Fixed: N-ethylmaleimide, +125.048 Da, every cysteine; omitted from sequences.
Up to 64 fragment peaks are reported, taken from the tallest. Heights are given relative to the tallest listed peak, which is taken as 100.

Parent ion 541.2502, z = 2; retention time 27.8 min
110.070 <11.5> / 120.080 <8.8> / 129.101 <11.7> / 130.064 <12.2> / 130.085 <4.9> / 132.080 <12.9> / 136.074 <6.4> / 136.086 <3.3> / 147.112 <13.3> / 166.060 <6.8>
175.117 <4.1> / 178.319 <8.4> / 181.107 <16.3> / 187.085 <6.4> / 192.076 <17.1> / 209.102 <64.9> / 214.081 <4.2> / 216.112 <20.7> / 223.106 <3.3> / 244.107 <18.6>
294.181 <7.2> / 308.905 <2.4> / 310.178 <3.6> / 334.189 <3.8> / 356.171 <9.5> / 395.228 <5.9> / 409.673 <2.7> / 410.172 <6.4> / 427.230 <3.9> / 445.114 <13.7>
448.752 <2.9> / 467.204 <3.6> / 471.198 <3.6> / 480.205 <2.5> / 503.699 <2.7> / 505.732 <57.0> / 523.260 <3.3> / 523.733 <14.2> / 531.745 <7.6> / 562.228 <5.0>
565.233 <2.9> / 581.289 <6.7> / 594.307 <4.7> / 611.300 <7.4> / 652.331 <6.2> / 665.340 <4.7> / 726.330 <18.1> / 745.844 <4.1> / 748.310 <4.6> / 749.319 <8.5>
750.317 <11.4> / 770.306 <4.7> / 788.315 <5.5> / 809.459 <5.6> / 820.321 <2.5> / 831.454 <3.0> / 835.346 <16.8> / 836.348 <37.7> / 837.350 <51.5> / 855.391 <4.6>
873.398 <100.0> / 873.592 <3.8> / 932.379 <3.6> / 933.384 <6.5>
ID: AHFDSETFK
Chance of being right: 0.99
Not ruled out: none close
PTMs: none
Molecular formula: C49H68N12O16
Calculated monoisotopic mass: 1080.4876 Da
Mass error: -1.6 ppm
Intensity explained: 48%
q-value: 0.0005
Observed mass: 1080.486 Da
Peak assignments: 110.070: imm. H; 120.080: imm. F; 129.101: y1-H2O; 130.085: y1-NH3; 147.112: y1; 181.107: a2; 209.102: b2; 294.181: y2; 356.171: b3; 395.228: y3; 471.198: b4; 505.732: y8 2+; 611.300: y5; 726.330: y6; 770.306: b7-H2O; 788.315: b7; 855.391: y7-H2O; 873.398: y7

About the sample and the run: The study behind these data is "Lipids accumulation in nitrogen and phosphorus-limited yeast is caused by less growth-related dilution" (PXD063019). The study's record names Yarrowia lipolytica and Rhodotorula toruloides. The sample: strain: IFO0880; material: cells; method: label-free data-dependent acquisition, Orbitrap Fusion Lumos. Digestion: trypsin. The technique used to fragment the peptides was HCD.